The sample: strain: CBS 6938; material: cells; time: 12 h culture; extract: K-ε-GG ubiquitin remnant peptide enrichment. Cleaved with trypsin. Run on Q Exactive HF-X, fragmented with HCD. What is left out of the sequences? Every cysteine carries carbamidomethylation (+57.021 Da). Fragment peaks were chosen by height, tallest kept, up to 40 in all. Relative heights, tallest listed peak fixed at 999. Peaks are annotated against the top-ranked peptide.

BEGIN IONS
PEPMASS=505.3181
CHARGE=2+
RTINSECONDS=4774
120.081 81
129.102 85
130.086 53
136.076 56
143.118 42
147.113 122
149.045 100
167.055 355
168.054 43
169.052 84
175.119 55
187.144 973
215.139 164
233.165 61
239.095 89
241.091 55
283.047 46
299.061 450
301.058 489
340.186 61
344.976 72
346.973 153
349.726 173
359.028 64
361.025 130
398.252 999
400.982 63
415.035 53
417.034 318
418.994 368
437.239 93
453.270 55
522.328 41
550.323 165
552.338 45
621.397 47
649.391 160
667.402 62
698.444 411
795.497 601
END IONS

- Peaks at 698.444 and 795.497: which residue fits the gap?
  It works out to 97.053, which fits proline (P) (residue mass 97.053).

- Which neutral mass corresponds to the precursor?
  1008.622 Da, from (m/z − 1.00728) × 2.

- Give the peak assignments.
    147.113 y1 +K
  698.444 y6
  349.726 y6^2+
  795.497 y7 +P
  398.252 y7^2+
  215.139 b2 +TL
  522.328 b5 +PPL
  129.102 y1-H2O
  130.086 y1-NH3
  187.144 a2
  340.186 internal PLE
  437.239 internal PPLE
  453.270 internal PLEL
  550.323 internal PPLEL
  552.338 internal PLELV
  649.391 internal PPLELV

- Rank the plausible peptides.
  1. TLPPLELVK: very high, 98%